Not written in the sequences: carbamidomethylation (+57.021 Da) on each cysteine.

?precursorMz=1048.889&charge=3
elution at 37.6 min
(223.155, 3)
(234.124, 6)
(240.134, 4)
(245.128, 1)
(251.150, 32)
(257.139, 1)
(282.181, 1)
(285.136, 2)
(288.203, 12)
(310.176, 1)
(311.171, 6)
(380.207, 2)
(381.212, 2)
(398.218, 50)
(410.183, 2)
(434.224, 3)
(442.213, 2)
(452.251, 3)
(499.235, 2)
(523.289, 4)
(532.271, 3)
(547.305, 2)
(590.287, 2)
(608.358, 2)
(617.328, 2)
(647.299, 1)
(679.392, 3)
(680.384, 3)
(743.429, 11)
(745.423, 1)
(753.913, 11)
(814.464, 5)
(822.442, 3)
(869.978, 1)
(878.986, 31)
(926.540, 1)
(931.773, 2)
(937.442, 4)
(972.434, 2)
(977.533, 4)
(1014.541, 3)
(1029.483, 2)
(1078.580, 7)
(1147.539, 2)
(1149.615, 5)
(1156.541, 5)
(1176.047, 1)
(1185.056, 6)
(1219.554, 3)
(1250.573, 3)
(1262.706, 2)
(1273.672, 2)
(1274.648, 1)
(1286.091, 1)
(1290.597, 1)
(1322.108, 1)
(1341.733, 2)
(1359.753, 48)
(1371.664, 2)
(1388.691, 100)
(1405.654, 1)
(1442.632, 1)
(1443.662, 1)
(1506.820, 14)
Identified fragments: 434.224 = y4; 547.305 = y5; 743.429 = y7; 814.464 = y8; 977.533 = y9; 1078.580 = y10; 1149.615 = y11; 1262.706 = y12; 1359.753 = y13; 680.384 = y13(2+); 1506.820 = y14; 753.913 = y14(2+); 822.442 = y15(2+); 878.986 = y16(2+); 1388.691 = b11; 1341.733 = y13-H2O; 869.978 = y16-H2O(2+); 1371.664 = b11-NH3; 223.155 = int. IH-CO; 245.128 = int. FP; 251.150 = int. IH; 257.139 = int. HF-CO; 282.181 = int. PLA; 285.136 = int. HF; 398.218 = int. IHF; 617.328 = int. PLATYA
Candidate: [Carbamyl]-EFQTNLVPYPRIHFPLATYAPVISAEK (90%)
Modifications: carbamylation on the N-terminus
Chemical formula: C148H222N36O40
Bond coverage: 12 of 26
Measured neutral mass: 3143.645 Da

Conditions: Origin (species): Homo sapiens. The sample: run type: fraction series; strain: Hep3B; material: cells; health: hepatocellular carcinoma; method: Q Exactive, data-dependent LC-MS/MS; fraction: fraction 17. The technique used to fragment the peptides was HCD.